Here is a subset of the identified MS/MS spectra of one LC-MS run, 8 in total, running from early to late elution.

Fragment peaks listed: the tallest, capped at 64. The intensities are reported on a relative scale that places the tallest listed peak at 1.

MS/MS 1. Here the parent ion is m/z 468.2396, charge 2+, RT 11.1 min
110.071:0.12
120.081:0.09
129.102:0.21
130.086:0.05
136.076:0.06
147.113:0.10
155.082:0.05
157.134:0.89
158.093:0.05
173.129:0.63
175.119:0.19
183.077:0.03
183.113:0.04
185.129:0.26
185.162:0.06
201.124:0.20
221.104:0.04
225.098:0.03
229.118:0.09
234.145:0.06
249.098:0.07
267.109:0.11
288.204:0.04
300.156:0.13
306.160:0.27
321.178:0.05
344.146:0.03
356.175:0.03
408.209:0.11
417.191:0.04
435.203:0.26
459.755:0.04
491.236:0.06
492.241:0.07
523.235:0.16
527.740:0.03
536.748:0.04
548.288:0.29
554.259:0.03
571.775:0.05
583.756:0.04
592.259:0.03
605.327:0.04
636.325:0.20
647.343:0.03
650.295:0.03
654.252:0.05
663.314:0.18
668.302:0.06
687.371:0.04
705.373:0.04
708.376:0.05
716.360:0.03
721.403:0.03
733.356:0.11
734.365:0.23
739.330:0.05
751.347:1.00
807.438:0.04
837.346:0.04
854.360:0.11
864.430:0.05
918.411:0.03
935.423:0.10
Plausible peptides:
#1 ALDLDSSSK (prob. 99%)
Fragment assignments: 129.102 [y1-H2O] | 130.086 [y1-NH3] | 147.113 [y1] | 157.134 [a2] | 185.129 [b2] | 234.145 [y2] | 300.156 [b3] | 321.178 [y3] | 344.146 [int. DLD] | 408.209 [y4] | 523.235 [y5] | 636.325 [y6] | 751.347 [y7] | 864.430 [y8]
Probably mixed in: SLEHSNADLEMR, 3+, precursor 467.89. Ions: 175.119 [y1] | 201.124 [b2] | 306.160 [y2] | 435.203 [y3] | 548.288 [y4] | 554.259 [b5] | 663.314 [y5] | 668.302 [b6] | 854.360 [b8] | 935.423 [y8]

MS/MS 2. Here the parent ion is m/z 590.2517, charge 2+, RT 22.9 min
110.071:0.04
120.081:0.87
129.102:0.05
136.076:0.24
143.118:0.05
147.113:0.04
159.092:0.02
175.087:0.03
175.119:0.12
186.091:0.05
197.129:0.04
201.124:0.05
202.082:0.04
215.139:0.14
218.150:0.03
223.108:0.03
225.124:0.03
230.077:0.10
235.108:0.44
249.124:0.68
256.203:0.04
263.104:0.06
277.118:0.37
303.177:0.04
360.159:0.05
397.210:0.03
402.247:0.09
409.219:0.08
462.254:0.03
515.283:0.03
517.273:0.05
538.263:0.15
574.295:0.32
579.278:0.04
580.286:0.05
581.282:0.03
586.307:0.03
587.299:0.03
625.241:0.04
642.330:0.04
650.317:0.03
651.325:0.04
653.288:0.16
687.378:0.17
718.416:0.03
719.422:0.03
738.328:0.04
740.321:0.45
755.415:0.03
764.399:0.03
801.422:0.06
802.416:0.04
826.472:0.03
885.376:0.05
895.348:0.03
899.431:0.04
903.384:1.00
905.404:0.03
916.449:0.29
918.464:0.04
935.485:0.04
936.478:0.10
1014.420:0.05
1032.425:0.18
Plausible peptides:
#1 FEYSDESFR (prob. 99%)
Fragment assignments: 120.081 [imm(F)] | 136.076 [imm(Y)] | 175.119 [y1] | 235.108 [int. SF] | 249.124 [a2] | 277.118 [b2] | 409.219 [y3] | 538.263 [y4] | 653.288 [y5] | 740.321 [y6] | 885.376 [y7-H2O] | 903.384 [y7] | 1014.420 [y8-H2O] | 1032.425 [y8]

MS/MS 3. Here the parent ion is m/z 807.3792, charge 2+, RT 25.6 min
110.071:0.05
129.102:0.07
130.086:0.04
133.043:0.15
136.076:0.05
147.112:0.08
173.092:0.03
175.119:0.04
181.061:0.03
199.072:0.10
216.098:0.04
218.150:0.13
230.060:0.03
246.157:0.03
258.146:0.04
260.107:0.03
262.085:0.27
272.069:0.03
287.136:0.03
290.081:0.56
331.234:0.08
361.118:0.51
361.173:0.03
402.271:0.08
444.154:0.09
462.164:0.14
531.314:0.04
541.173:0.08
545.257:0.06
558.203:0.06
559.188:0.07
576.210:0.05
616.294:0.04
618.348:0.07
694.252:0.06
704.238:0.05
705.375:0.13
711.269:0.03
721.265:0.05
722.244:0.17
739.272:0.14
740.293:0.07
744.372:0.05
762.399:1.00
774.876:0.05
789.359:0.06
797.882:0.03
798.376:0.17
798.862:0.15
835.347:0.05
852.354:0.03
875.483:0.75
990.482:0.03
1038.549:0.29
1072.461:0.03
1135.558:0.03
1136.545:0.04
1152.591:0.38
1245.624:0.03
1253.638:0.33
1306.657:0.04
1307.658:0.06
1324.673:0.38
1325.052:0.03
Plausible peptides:
#1 C(cam)EATNYIGSSEALAK (prob. 99%)
Fragment assignments: 129.102 [y1-H2O] | 130.086 [y1-NH3] | 133.043 [a1] | 136.076 [imm(Y)] | 147.112 [y1] | 173.092 [int. AT] | 216.098 [int. TN] | 218.150 [y2] | 258.146 [int. IGS] | 262.085 [a2] | 272.069 [b2-H2O] | 287.136 [int. ATN] | 290.081 [b2] | 331.234 [y3] | 361.118 [b3] | 402.271 [y4] | 444.154 [b4-H2O] | 462.164 [b4] | 531.314 [y5] | 558.203 [b5-H2O] | 576.210 [b5] | 618.348 [y6] | 705.375 [y7] | 721.265 [b6-H2O] | 722.244 [b6-NH3] | 739.272 [b6] | 762.399 [y8] | 798.376 [precursor-H2O++] | 798.862 [precursor-NH3++] | 852.354 [b7] | 875.483 [y9] | 1038.549 [y10] | 1135.558 [y11-NH3] | 1152.591 [y11] | 1253.638 [y12] | 1306.657 [y13-H2O] | 1307.658 [y13-NH3] | 1324.673 [y13]

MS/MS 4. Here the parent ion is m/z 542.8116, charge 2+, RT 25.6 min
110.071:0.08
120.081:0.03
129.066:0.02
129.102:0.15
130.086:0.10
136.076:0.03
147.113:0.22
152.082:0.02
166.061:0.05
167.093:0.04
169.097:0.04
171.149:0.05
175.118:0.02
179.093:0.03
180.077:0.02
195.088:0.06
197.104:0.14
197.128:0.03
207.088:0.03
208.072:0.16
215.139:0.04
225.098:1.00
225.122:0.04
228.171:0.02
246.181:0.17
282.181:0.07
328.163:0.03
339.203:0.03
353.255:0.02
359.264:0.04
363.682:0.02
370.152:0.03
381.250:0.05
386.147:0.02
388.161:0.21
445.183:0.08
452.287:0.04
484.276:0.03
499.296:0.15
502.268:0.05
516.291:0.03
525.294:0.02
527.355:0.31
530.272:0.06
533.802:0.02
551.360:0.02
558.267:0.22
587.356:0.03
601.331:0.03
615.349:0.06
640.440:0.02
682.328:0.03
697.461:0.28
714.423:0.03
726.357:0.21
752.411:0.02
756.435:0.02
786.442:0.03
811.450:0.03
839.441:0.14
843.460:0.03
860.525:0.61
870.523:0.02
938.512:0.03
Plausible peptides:
#1 SHYGIPAIVK (prob. 99%)
Fragment assignments: 110.071 [imm(H)] | 129.102 [y1-H2O] | 130.086 [y1-NH3] | 136.076 [imm(Y)] | 147.113 [y1] | 169.097 [int. PA] | 197.104 [a2] | 207.088 [b2-H2O] | 225.098 [b2] | 228.171 [y2-H2O] | 246.181 [y2] | 282.181 [int. IPA] | 328.163 [b6++] | 339.203 [int. GIPA] | 359.264 [y3] | 363.682 [b7++] | 370.152 [b3-H2O] | 381.250 [int. PAIV] | 388.161 [b3] | 445.183 [b4] | 499.296 [y9++] | 527.355 [y5] | 530.272 [a5] | 533.802 [precursor-H2O++] | 558.267 [b5] | 640.440 [y6] | 697.461 [y7] | 726.357 [b7] | 811.450 [a8] | 839.441 [b8] | 860.525 [y8] | 938.512 [b9]

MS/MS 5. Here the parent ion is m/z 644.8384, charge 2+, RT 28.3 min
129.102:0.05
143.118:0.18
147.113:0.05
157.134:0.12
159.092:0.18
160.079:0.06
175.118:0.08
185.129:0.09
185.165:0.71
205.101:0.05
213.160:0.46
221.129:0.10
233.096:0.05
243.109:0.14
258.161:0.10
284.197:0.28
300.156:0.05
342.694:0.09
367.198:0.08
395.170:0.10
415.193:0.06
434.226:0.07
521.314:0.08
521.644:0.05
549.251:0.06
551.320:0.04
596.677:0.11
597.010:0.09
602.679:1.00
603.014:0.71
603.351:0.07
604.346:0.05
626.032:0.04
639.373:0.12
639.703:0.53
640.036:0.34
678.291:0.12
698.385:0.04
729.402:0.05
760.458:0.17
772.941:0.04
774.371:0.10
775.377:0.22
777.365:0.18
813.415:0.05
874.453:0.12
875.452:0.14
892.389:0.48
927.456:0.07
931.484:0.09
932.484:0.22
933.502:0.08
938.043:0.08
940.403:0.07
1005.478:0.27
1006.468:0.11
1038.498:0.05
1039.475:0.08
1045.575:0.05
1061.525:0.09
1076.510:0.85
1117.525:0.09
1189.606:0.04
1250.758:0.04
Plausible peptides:
#1 VIAIDVEDSEAK (prob. 99%)
Fragment assignments: 129.102 [y1-H2O] | 147.113 [y1] | 185.165 [a2] | 213.160 [b2] | 284.197 [b3] | 300.156 [int. AID] | 434.226 [y4] | 549.251 [y5] | 678.291 [y6] | 777.365 [y7] | 892.389 [y8] | 1005.478 [y9] | 1076.510 [y10] | 1189.606 [y11]

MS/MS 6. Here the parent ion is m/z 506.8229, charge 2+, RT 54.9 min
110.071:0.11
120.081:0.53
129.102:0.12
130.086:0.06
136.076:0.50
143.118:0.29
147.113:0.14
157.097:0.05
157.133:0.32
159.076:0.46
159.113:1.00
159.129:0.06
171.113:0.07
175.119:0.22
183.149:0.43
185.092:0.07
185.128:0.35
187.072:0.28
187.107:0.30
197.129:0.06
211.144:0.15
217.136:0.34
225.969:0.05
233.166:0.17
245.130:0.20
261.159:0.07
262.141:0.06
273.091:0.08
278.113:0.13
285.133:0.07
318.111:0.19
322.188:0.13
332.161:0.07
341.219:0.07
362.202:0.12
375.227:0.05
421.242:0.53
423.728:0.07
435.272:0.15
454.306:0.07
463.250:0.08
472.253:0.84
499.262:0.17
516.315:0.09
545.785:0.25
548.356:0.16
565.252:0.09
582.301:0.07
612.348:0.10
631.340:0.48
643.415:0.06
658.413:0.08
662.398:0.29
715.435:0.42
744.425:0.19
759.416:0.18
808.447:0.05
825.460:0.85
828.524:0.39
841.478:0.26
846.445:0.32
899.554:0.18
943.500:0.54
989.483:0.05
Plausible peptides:
#1 LALGGILIDK (prob. 90%)
Fragment assignments: 129.102 [y1-H2O] | 130.086 [y1-NH3] | 147.113 [y1] | 157.133 [a2] | 185.128 [b2] | 262.141 [y2] | 375.227 [y3] | 658.413 [y6] | 715.435 [y7] | 828.524 [y8] | 899.554 [y9]
Probably mixed in: DAMLFPSFIHSQK, 3+, precursor 507.59. Ions: 187.072 [b2] | 318.111 [b3] | 362.202 [y3] | 499.262 [y4] | 612.348 [y5] | 759.416 [y6] | 846.445 [y7] | 943.500 [y8]

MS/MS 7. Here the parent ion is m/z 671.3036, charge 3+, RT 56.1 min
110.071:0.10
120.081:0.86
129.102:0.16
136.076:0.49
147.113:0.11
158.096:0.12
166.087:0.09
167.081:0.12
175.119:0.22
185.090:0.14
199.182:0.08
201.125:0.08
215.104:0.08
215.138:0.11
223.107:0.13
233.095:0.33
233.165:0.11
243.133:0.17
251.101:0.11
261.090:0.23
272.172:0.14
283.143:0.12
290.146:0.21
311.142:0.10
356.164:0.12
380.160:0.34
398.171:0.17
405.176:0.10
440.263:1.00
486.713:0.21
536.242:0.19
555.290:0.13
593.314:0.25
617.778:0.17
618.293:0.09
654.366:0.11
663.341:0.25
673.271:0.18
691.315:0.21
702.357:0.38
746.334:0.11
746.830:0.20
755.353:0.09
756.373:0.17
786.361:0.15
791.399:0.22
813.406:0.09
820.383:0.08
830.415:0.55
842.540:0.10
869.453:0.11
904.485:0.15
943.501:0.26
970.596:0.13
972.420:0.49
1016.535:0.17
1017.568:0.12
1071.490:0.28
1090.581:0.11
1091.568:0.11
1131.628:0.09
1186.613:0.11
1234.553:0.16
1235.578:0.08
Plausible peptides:
#1 EMLEQFYVGELHMDDR (prob. 99%)
Fragment assignments: 110.071 [imm(H)] | 120.081 [imm(F)] | 136.076 [imm(Y)] | 175.119 [y1] | 215.138 [int. LE-CO] | 233.095 [a2] | 243.133 [int. LE] | 261.090 [b2] | 283.143 [int. FY-CO] | 290.146 [y2] | 311.142 [int. FY] | 356.164 [b3-H2O] | 405.176 [y3] | 486.713 [y8++] | 617.778 [y10++] | 673.271 [y5] | 691.315 [y11++] | 746.334 [y12-H2O++] | 746.830 [y12-NH3++] | 786.361 [y6] | 972.420 [y8] | 1071.490 [y9] | 1234.553 [y10]

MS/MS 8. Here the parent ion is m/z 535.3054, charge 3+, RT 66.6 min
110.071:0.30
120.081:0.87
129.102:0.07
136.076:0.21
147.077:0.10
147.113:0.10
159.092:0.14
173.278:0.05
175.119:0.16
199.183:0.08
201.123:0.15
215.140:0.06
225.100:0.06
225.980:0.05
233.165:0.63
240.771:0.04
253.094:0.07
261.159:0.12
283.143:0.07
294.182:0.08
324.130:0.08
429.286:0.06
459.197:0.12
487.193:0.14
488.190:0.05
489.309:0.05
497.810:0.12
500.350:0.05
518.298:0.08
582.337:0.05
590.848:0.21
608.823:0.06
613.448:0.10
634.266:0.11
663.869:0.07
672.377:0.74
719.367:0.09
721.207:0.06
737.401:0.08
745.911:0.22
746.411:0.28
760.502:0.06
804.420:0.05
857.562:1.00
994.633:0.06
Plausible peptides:
#1 LFYADHPFIILVR (prob. 99%)
Fragment assignments: 110.071 [imm(H)] | 120.081 [imm(F)] | 136.076 [imm(Y)] | 175.119 [y1] | 225.100 [int. DH-CO] | 233.165 [a2] | 253.094 [int. DH] | 261.159 [b2] | 324.130 [int. ADH] | 429.286 [y7++] | 487.193 [int. YADH] | 489.309 [y8-NH3++] | 497.810 [y8++] | 500.350 [y4] | 582.337 [y10-NH3++] | 590.848 [y10++] | 613.448 [y5] | 663.869 [y11-NH3++] | 672.377 [y11++] | 737.401 [y12-NH3++] | 745.911 [y12++] | 746.411 [y12++ isotope] | 760.502 [y6] | 857.562 [y7] | 994.633 [y8]

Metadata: Material from Scophthalmus maximus was analysed. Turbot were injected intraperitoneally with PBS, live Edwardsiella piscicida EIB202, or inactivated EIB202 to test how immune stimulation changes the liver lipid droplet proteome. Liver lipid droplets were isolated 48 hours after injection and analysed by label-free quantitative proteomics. Experimental condition: material: liver lipid droplets; time: 48 hours post-injection; treatment: PBS injection (control). The protein sample was treated with trypsin for digestion. MS instrument: Q Exactive HF | fragmentation: HCD.